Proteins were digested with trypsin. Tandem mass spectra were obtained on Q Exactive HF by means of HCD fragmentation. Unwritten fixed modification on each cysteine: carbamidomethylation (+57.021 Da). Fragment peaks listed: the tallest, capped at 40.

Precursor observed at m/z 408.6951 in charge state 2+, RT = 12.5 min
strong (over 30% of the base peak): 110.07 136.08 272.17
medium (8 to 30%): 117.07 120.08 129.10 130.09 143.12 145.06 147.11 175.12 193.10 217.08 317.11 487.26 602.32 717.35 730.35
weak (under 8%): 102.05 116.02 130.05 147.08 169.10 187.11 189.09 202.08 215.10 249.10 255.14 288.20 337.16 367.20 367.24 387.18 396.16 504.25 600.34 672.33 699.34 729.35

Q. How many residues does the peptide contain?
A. Length: 8 residues.

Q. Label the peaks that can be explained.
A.
ion	m/z
a2	117.07
b2	145.06
y1	175.12
b3	202.08
y2-NH3	255.14
y2	272.17
b4	317.11
y6	672.33
y7	729.35

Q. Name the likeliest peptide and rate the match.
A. SGGDLDPR
Certainty: 99%

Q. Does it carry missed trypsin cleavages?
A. Missed sites: 0.

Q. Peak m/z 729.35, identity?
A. For m/z 729.35, the assignment is y7: the last 7 residues (GGDLDPR), charge 1+.

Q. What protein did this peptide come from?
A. Uncharacterized protein LOC116307005 (LOC116307005, A0A6P8J4T9, Actinia tenebrosa), residues 7465 to 7472.

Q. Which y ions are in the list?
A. y1, y2, y6 and y7.